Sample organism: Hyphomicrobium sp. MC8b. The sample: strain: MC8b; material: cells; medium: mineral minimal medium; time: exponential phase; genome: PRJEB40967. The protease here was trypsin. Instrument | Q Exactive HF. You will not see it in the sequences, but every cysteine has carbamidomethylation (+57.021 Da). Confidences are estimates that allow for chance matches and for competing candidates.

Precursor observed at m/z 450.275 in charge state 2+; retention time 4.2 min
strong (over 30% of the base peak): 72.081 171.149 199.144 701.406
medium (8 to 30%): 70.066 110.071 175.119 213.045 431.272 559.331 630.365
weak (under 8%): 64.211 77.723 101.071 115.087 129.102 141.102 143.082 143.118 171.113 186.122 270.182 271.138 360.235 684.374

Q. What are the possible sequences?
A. VVAAQAGKR (almost certain, 99%)

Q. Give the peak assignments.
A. Imm-V (72.081); Imm-Q (101.071); int. AA-CO (115.087); int. AA (143.082); int. VA-CO (143.118); int. VA (171.113); a2 (171.149); y1 (175.119); int. GK (186.122); b2 (199.144); b3 (270.182); int. AAQ (271.138); y3 (360.235); y4 (431.272); y5 (559.331); y6 (630.365); y7-NH3 (684.374); y7 (701.406)

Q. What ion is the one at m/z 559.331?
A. Assignment for m/z 559.331: y5, i.e. the last 5 residues (QAGKR), charge 1+.